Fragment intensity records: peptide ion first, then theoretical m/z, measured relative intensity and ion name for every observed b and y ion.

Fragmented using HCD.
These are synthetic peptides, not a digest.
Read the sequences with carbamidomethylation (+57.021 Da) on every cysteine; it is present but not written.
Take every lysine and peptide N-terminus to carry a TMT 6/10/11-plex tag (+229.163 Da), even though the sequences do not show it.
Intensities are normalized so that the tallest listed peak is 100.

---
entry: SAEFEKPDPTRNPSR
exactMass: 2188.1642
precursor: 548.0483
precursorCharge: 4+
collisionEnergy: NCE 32
m_z: [414.228, 681.869, 575.829, 175.119, 672.358, 466.267, 517.282, 793.393, 359.204, 473.247, 558.304, 664.350]
intensity: [100, 90, 5, 3, 3, 2, 2, 2, 1, 1, 1, 1]
ann: ["y7++", "b8++", "b6++", "y1", "b14+++", "y10+++", "b3", "b5", "y3", "y4", "y12+++", "b4"]

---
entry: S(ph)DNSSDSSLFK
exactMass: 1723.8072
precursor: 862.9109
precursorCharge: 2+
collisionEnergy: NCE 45
m_z: [376.276, 523.344, 636.428, 810.492, 397.169, 723.460, 512.195, 925.519]
intensity: [100, 57, 15, 15, 9, 8, 4, 4]
ann: ["y1", "y2", "y3", "y5", "b1", "y4", "b2", "y6"]

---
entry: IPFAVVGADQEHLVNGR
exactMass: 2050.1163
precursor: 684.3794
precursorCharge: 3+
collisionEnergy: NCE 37
m_z: [658.413, 343.254, 757.481, 695.395, 1195.581, 558.336, 445.252, 587.375, 346.183, 824.437, 348.201, 952.496, 1294.650, 1067.523, 856.549, 598.294, 913.571, 1138.560, 175.119, 747.401, 1099.635, 232.140, 647.829, 1356.736, 534.265, 569.784, 806.416, 854.942, 984.608, 1393.718, 440.307, 476.752, 732.881, 803.943, 1227.693, 1464.755, 412.722]
intensity: [100, 74, 70, 41, 41, 39, 38, 30, 21, 19, 18, 18, 17, 14, 13, 10, 9, 9, 8, 8, 8, 7, 7, 6, 5, 4, 3, 3, 3, 3, 2, 2, 2, 2, 2, 2, 1]
ann: ["b4", "b1", "b5", "y6", "y11", "y5", "y4", "b3", "y3", "y7", "y6++", "y8", "y12", "y9", "b6", "y11++", "b7", "y10", "y1", "b12++", "b9", "y2", "y12++", "b11", "y9++", "y10++", "y15++", "y16++", "b8", "y13", "b2", "y8++", "y14++", "b13++", "b10", "y14", "y7++"]

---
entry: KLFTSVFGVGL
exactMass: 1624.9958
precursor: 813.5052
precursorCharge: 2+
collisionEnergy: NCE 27
m_z: [719.447, 669.913, 747.958, 641.402, 567.868, 518.334, 1134.729, 189.123, 492.282, 1281.797, 1035.660, 288.192, 1338.819, 345.213, 587.428, 591.350, 700.512, 847.581, 948.628]
intensity: [100, 66, 31, 28, 17, 6, 6, 5, 5, 5, 4, 3, 3, 2, 2, 2, 2, 2, 2]
ann: ["b9++", "b8++", "b10++", "b7++", "b6++", "b5++", "b6", "y2", "y5", "b7", "b5", "y3", "b8", "y4", "b1", "y6", "b2", "b3", "b4"]

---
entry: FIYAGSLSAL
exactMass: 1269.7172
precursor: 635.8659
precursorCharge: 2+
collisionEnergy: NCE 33
m_z: [868.477, 781.445, 724.423, 653.386, 203.139, 490.323, 132.102, 981.561, 1068.593, 290.171, 377.239, 547.309, 1139.630]
intensity: [100, 68, 50, 43, 26, 21, 20, 18, 18, 10, 8, 5, 5]
ann: ["b6", "b5", "b4", "b3", "y2", "b2", "y1", "b7", "b8", "y3", "b1", "y6", "b9"]

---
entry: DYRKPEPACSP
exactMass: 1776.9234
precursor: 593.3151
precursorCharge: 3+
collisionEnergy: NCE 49
m_z: [116.071, 345.197, 203.103, 664.362, 508.260, 624.361, 332.684, 672.887, 511.313, 434.170, 708.406, 559.840]
intensity: [100, 61, 25, 19, 11, 6, 4, 4, 3, 2, 2, 1]
ann: ["y1", "b1", "y2", "b3", "b2", "b6++", "b3++", "b7++", "b4++", "y4", "b8++", "b5++"]

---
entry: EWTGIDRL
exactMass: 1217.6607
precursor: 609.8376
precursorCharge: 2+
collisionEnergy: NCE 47
m_z: [359.213, 288.203, 703.361, 545.292, 646.340, 931.472, 860.462, 544.290, 573.336, 674.383, 403.230, 816.445, 132.102, 287.171, 516.314]
intensity: [100, 76, 72, 34, 33, 17, 11, 10, 10, 9, 8, 8, 6, 4, 3]
ann: ["b1", "y2", "b4", "b2", "b3", "b6", "y7", "b7++", "y5", "y6", "y3", "b5", "y1", "y5++", "y4"]

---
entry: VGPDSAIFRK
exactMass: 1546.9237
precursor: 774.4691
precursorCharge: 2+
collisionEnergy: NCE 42
m_z: [376.276, 329.239, 950.598, 598.340, 386.260, 1219.700, 756.409, 475.803, 685.372, 869.493, 1016.561, 532.377, 1162.678, 679.445, 610.353]
intensity: [100, 82, 66, 51, 35, 31, 30, 16, 15, 14, 13, 9, 9, 6, 5]
ann: ["y1", "b1", "y6", "b4", "b2", "y9", "b6", "y6++", "b5", "b7", "b8", "y2", "y8", "y3", "y9++"]

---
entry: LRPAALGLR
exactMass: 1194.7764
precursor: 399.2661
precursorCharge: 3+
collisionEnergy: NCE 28
m_z: [175.119, 250.181, 454.798, 345.224, 511.340, 458.309, 529.346, 697.436, 349.221, 600.383, 343.254, 369.745, 426.287, 499.355, 229.658, 334.226, 908.588, 427.272, 288.203, 738.482]
intensity: [100, 98, 89, 61, 60, 55, 49, 35, 27, 16, 15, 13, 11, 11, 9, 9, 9, 7, 4, 2]
ann: ["y1", "b2++", "b7++", "y3", "b8++", "y4", "y5", "y7", "y7++", "y6", "b1", "b5++", "b6++", "b2", "y4++", "b4++", "b7", "y8++", "y2", "b5"]

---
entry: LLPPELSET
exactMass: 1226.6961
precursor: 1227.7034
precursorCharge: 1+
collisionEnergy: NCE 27
m_z: [772.372, 456.338, 885.456, 1108.645, 892.570, 779.486, 343.254, 553.391, 979.603, 675.320]
intensity: [100, 51, 13, 13, 12, 11, 9, 6, 6, 2]
ann: ["y7", "b2", "y8", "b8", "b6", "b5", "b1", "b3", "b7", "y6"]

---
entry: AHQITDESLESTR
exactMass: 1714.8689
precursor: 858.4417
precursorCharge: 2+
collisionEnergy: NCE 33
m_z: [821.400, 301.207, 1150.559, 1037.475, 566.325, 438.266, 895.484, 1415.676, 175.119, 692.357, 1278.617, 363.199, 679.409, 936.427, 708.342, 1111.558, 1024.526, 556.283]
intensity: [100, 98, 71, 63, 62, 61, 57, 53, 46, 44, 42, 41, 41, 28, 14, 14, 13, 12]
ann: ["y7", "b1", "y10", "y9", "b3", "b2", "b6", "y12", "y1", "y6", "y11", "y3", "b4", "y8", "y12++", "b8", "b7", "b8++"]

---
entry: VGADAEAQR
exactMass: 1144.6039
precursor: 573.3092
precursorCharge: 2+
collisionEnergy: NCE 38
m_z: [574.294, 572.324, 772.404, 175.119, 817.380, 374.215, 329.239, 843.441, 643.361, 971.500, 386.260, 457.297, 303.178, 689.321, 760.358]
intensity: [100, 96, 70, 69, 45, 43, 32, 29, 28, 21, 11, 9, 8, 7, 6]
ann: ["y5", "b4", "b6", "y1", "y8", "y3", "b1", "b7", "b5", "b8", "b2", "b3", "y2", "y6", "y7"]

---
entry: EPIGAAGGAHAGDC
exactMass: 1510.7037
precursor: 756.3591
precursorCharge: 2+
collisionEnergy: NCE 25
m_z: [667.339, 581.314, 545.796, 359.213, 559.193, 609.825, 953.525, 422.134, 1153.505, 569.350, 744.273, 768.445, 697.408, 1090.584, 687.252, 815.310, 943.369, 179.048, 577.256, 630.230, 825.467, 882.488, 294.075, 351.097, 626.371, 886.347]
intensity: [100, 72, 68, 38, 23, 23, 19, 14, 13, 8, 8, 8, 6, 6, 4, 4, 4, 3, 3, 3, 3, 3, 2, 2, 2, 2]
ann: ["b13++", "b11++", "b10++", "b1", "y5", "b12++", "b9", "y4", "y13", "b3", "y8", "b6", "b5", "b10", "y7", "y9", "y11", "y1", "y13++", "y6", "b7", "b8", "y2", "y3", "b4", "y10"]

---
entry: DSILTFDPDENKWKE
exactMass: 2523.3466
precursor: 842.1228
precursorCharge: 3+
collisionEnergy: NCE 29
m_z: [752.414, 1021.540, 646.374, 545.313, 658.397, 345.197, 581.853, 432.229, 691.398, 759.445, 505.318, 809.927, 933.986, 990.528, 1233.620, 524.831, 883.462, 906.513, 917.485, 1090.586]
intensity: [100, 30, 22, 7, 7, 6, 6, 4, 4, 4, 3, 3, 3, 3, 3, 2, 2, 2, 2, 2]
ann: ["y8++", "b7", "y6++", "b3", "b4", "b1", "y5++", "b2", "y3", "b5", "y2", "y9++", "y11++", "y12++", "b9", "y4++", "y10++", "b6", "b12++", "y14++"]